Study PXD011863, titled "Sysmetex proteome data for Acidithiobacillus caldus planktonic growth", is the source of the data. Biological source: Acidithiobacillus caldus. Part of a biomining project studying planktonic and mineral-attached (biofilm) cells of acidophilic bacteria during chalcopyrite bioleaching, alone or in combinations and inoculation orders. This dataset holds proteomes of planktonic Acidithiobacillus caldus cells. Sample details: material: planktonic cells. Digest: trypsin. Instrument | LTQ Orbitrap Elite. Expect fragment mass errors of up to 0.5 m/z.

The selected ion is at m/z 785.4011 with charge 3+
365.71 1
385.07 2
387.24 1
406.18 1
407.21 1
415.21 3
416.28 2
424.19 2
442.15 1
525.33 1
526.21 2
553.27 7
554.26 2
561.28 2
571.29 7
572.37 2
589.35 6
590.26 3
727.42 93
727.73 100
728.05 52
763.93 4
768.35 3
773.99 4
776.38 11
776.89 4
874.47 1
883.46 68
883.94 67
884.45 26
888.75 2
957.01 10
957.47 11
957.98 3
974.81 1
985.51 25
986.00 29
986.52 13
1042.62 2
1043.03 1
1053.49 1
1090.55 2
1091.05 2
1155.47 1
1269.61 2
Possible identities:
* SSPLGFPTAPEDLVIDEEGRPK - 0.90
PTMs: none
Theoretical neutral mass: 2353.1802 Da
Matched intensity: 40%
Backbone bonds with an ion: 4 of 21
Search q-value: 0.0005
Measured neutral mass: 2353.181 Da
Peak annotations:
b6-H2O 571.29
b6-H2O 13C 572.37
b6 589.35
b6 13C 590.26
y20 3+ 727.73
y14-NH3 2+ 776.38
y16 2+ 883.46
y17 2+ 957.47
y18 2+ 985.51
y20 2+ 1090.55